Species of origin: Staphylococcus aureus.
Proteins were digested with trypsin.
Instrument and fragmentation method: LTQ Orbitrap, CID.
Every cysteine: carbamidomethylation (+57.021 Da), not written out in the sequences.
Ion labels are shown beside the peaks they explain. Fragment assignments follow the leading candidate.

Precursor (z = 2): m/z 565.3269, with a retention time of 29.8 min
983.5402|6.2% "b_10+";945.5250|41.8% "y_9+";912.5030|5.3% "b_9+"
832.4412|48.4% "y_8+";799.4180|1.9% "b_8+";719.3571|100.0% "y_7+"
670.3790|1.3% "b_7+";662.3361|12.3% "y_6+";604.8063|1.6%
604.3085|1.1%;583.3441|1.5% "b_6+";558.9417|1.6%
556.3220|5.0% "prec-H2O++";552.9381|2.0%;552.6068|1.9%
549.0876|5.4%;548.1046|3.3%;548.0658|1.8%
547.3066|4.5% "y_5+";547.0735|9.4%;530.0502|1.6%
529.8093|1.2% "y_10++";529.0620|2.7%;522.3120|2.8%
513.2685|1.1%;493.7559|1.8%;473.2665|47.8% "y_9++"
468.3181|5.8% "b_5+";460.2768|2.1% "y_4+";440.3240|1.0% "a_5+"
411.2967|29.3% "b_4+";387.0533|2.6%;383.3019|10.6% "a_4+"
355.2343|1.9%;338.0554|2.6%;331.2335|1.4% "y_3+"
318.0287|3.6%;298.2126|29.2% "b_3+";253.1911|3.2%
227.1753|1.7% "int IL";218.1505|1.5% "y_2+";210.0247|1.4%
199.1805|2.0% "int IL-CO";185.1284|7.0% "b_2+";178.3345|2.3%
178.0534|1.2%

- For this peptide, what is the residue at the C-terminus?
  The residue is lysine (K).

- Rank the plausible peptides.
  AILIGDSEIAK
Confidence in the match: near certain
Could also be: none close

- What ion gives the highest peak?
  m/z 719.3571 is labelled y_7+, which refers to the last 7 residues (GDSEIAK), charge 1+.

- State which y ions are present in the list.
  y2, y3, y4, y5, y6, y7, y8, y9 and y10.